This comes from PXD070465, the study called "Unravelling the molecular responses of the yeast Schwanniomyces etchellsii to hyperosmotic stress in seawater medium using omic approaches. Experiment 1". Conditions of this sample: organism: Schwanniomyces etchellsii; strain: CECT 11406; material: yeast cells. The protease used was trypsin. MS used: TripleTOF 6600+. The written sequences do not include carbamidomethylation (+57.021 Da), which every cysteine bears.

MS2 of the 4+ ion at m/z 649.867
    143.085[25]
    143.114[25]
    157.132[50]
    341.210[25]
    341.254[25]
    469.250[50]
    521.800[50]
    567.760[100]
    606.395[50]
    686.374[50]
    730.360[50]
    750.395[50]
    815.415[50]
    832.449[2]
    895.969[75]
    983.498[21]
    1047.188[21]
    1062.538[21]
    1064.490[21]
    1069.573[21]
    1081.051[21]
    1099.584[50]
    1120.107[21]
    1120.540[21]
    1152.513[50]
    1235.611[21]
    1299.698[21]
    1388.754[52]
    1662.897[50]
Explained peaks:
y15	1662.90
y16(2+)	895.97
b3	341.25
b6	606.40
b20(2+)	1069.57
y21-NH3(2+)	1120.11
Interpretation: LKVPPALSQFQNTLDKNTAAQALK, probability 0.60
Neutral mass: 2595.439 Da